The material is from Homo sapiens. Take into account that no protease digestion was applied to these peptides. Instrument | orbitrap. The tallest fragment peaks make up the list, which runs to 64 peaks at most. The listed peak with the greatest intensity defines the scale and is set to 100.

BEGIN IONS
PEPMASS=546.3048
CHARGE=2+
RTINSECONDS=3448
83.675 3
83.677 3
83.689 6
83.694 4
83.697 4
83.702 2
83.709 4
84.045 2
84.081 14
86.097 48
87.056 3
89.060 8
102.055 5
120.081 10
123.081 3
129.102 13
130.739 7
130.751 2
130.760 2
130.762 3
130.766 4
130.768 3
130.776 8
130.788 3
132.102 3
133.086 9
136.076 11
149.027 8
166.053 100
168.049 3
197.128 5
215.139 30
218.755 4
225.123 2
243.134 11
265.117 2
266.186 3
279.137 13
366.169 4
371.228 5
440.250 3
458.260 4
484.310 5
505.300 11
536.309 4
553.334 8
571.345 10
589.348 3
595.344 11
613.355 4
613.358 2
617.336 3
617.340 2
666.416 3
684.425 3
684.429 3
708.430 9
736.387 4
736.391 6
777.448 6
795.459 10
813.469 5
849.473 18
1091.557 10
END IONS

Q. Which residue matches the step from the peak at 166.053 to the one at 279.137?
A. Gap: 113.084 | Match: leucine or isoleucine (L/I) | Residue mass: 113.084

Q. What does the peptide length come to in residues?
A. It has 9 residues.

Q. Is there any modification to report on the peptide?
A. Yes, list oxidation on M9.

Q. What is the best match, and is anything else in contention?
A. EIIKEISIM[Oxidation], probability 0.99

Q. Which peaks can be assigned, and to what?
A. 84.045 (imm(E-H2O)); 84.081 (imm(K-NH3)); 86.097 (imm(L/I)); 102.055 (a1); 166.053 (y1); 215.139 (a2); 225.123 (b2-H2O); 243.134 (b2); 279.137 (y2); 366.169 (y3); 371.228 (internal IKE); 458.260 (internal KEIS); 484.310 (b4); 595.344 (b5-H2O); 613.355 (b5); 708.430 (b6-H2O); 736.391 (y6); 795.459 (b7-H2O); 813.469 (b7); 849.473 (y7)

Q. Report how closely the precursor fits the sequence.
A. The mass error is +0.6 ppm, as the calculated m/z is 546.3045.

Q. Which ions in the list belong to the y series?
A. y1, y2, y3, y6 and y7.

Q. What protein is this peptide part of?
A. Serine/threonine-protein kinase 3 (STK3, Q13188), residues 66 to 74; the same sequence is also encoded elsewhere (other genes: 1).